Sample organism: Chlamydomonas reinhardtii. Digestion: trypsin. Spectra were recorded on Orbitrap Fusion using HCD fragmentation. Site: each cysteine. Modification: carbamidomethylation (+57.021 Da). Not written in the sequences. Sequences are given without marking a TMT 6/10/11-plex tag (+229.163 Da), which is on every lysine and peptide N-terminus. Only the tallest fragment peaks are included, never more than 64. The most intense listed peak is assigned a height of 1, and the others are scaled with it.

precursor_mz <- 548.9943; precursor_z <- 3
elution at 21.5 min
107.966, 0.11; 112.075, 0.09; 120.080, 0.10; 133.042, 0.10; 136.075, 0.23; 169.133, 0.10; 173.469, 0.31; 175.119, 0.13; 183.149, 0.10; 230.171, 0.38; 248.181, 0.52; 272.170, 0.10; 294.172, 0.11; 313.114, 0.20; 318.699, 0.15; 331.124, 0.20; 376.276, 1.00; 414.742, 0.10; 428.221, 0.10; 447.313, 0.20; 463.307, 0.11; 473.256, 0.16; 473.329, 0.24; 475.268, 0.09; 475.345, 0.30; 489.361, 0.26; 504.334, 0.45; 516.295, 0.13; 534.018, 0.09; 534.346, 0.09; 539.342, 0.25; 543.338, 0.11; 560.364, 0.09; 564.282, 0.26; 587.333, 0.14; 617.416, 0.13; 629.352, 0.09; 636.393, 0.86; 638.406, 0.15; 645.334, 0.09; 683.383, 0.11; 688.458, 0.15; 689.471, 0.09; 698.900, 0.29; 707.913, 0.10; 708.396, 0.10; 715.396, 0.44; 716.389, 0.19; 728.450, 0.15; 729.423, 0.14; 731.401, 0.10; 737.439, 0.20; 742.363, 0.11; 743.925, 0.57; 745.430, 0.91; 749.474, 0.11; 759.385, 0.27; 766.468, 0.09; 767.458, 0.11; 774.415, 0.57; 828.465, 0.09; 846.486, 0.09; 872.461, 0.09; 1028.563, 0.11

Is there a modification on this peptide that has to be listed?
Nope.

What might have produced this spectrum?
1. QSAAQLEALGAK (confidence 0.99)

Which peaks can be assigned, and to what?
376.276 y1+ +K | 447.313 y2+ +A | 504.334 y3+ +G | 617.416 y4+ +L | 688.458 y5+ +A | 516.295 b3+ +QSA | 587.333 b4+ +A | 715.396 b5+ +Q | 828.465 b6+ +L | 1028.563 b8+ +EA | 230.171 cleaved tag

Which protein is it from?
Uncharacterized protein (CHLRE_12g525150v5, A0A2K3D4C3), residues 406 to 417.

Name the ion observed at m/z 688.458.
The ion at m/z 688.458 is y5+, corresponding to the last 5 residues (ALGAK), charge 1+.

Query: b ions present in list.
b3, b4, b5, b6 and b8.